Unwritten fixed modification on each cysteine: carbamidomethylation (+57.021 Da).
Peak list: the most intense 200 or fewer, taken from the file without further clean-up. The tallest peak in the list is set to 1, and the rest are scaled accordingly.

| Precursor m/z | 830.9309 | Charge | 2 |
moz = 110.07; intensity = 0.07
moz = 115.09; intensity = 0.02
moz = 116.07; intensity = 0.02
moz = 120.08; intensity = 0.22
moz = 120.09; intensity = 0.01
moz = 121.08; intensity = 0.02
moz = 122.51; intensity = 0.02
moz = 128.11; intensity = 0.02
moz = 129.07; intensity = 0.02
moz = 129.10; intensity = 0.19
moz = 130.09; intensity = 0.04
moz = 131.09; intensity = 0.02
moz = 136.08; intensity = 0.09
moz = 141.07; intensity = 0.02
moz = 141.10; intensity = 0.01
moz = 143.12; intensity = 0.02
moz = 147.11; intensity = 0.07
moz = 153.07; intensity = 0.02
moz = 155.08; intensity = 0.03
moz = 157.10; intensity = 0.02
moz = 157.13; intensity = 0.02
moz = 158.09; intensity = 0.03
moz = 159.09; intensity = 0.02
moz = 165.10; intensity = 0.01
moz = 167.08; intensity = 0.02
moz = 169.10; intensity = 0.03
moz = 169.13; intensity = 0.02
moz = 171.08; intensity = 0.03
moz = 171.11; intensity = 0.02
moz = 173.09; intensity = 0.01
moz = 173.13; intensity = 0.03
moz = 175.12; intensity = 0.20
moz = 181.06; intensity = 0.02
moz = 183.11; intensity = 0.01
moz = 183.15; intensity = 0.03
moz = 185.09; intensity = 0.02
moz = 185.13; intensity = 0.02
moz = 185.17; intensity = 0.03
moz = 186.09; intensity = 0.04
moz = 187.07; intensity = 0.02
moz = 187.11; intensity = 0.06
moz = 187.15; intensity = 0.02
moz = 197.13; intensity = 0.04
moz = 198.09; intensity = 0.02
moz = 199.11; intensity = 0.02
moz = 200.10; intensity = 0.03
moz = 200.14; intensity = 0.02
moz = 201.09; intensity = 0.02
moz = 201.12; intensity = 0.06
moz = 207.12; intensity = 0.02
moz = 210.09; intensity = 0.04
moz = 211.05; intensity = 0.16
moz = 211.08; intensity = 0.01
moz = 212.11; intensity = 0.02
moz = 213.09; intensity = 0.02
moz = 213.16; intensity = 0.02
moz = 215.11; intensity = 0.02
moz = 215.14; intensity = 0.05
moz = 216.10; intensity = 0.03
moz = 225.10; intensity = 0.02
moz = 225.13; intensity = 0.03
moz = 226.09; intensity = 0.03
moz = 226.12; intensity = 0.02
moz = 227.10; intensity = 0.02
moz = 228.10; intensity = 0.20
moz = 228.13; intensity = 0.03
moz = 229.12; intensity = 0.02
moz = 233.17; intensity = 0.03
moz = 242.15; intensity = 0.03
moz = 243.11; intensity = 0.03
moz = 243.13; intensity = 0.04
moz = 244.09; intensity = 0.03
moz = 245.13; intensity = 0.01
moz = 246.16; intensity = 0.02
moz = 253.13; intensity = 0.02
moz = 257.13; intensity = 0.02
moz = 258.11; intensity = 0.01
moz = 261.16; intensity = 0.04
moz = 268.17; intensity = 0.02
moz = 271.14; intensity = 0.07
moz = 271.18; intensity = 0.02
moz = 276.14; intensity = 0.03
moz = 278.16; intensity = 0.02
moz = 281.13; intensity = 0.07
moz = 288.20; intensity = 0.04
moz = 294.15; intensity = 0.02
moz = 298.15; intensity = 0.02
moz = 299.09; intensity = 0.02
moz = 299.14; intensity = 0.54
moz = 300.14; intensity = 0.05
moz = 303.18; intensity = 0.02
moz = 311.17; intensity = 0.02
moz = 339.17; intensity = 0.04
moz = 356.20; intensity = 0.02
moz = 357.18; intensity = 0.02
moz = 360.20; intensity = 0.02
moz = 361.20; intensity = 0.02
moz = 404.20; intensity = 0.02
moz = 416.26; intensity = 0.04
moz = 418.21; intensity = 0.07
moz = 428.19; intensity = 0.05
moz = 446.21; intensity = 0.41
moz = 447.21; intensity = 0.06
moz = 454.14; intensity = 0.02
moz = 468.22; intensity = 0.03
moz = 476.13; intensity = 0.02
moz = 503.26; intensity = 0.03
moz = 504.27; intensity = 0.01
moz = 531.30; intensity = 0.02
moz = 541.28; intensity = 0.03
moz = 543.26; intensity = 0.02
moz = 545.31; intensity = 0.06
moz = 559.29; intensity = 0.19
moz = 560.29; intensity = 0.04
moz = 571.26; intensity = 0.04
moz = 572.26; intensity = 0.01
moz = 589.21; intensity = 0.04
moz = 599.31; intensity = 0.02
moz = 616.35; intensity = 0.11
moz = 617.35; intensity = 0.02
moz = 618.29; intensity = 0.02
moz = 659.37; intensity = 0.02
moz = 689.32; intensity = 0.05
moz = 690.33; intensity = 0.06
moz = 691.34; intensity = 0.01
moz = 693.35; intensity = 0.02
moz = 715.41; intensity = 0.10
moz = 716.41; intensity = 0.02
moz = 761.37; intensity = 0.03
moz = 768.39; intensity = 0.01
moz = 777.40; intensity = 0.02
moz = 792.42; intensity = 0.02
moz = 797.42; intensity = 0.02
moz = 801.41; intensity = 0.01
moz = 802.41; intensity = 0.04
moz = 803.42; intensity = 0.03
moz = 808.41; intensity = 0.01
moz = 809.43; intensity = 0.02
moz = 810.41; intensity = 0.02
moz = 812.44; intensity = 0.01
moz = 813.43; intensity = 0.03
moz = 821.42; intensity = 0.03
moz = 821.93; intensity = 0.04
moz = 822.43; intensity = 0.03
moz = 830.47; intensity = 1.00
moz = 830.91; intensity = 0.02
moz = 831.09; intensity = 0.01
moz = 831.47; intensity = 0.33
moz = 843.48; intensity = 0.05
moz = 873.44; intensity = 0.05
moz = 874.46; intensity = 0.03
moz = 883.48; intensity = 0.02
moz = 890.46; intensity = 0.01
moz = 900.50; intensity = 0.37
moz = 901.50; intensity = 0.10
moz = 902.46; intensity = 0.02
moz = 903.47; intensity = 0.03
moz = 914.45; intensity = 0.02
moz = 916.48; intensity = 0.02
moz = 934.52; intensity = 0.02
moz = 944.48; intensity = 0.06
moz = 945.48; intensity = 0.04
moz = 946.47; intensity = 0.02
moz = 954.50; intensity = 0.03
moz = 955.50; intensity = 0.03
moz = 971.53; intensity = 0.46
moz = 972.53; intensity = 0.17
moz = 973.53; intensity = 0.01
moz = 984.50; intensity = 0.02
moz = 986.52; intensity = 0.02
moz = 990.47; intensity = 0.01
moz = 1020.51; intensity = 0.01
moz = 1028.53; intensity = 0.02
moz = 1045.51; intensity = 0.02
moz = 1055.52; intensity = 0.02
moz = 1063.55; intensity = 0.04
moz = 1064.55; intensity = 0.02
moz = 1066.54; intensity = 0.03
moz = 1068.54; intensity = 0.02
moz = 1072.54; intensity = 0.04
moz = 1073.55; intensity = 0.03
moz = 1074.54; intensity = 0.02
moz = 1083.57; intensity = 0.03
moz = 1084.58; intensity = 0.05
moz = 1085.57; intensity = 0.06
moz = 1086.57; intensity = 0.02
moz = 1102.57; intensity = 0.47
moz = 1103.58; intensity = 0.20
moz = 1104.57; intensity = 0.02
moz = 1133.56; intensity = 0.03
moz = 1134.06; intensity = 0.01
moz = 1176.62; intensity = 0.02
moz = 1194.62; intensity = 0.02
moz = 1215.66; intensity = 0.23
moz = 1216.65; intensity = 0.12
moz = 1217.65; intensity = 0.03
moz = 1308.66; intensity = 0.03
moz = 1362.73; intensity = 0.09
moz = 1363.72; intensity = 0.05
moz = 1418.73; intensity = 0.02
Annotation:
mz,ion
175.12,y1
288.20,y2
416.26,y3
545.31,y4
616.35,y5
715.41,y6
900.50,y8
971.53,y9
1102.57,y10
1215.66,y11
1362.73,y12
171.08,b2
228.10,b3
299.14,b4
446.21,b5
559.29,b6
690.33,b7
761.37,b8
1045.51,b11
158.09,y1-17
271.18,y2-17
599.31,y5-17
954.50,y9-17
153.07,b2-18
210.09,b3-18
281.13,b4-18
428.19,b5-18
541.28,b6-18
200.10,a3
271.14,a4
418.21,a5
531.30,a6
129.07,internal GA
143.12,internal VA-28
171.11,internal VA
173.09,internal AE-28
186.09,internal GQ
200.14,internal QV-28
201.09,internal AE
228.13,internal QV
233.17,internal FL-28
242.15,internal QL
257.13,internal AGQ
258.11,internal EQ
261.16,internal FL
276.14,internal GAF
356.20,internal AGQV
120.08,immonium F
121.08,immonium F iso1
300.14,b4 iso1
447.21,b5 iso1
560.29,b6 iso1
617.35,y5 iso1
716.41,y6 iso1
901.50,y8 iso1
955.50,y9-17 iso1
972.53,y9 iso1
973.53,y9 iso2
1103.58,y10 iso1
1104.57,y10 iso2
Candidate: [Acetyl]-AGGAFLMAGQVAEQLR, probability 0.75
Measured neutral mass: 1659.847 Da

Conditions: Organism(s): Homo sapiens. Sample details: material: integrin adhesion complexes from keratinocytes; time: 72 h culture; extract: DTBP-crosslinked integrin adhesion complex isolation, in-gel trypsin digestion. Peptides were generated by digestion with trypsin. Instrument = Q Exactive HF.